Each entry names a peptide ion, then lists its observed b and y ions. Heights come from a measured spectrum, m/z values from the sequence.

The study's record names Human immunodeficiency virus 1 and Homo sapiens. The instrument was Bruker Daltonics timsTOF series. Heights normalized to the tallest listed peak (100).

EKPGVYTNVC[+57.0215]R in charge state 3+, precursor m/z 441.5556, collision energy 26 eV
258.145 97 b2
335.150 45 y2
434.218 54 y3
511.287 91 b5
548.261 61 y4
649.309 65 y5
674.351 39 b6
812.372 45 y6
889.441 39 b8
968.462 100 y8

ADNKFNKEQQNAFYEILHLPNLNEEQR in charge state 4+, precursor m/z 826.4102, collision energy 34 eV
303.178 41 y2
394.698 62 y6^2
409.711 54 b7^2
429.209 46 b4
500.246 68 y8^2
556.788 78 y9^2
602.291 50 b10^2
625.318 65 y10^2
659.313 91 b11^2
675.306 51 y5
694.831 57 b12^2
768.365 46 b13^2
788.390 43 y6
802.923 43 y13^2
818.416 49 b7
849.897 56 b14^2
884.455 57 y14^2
902.433 35 y7
914.418 91 b15^2
947.458 37 b8
957.989 66 y15^2
970.961 43 b16^2
993.508 43 y16^2
999.485 56 y8
1027.503 100 b17^2
1050.529 65 y17^2
1112.569 82 y9
1114.558 51 y18^2
1152.574 66 b19^2

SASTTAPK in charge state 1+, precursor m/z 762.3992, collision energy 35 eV
244.166 100 y2
315.203 43 y3
416.250 54 y4
448.204 47 b5
517.298 31 y5
519.241 100 b6
604.330 38 y6
616.294 44 b7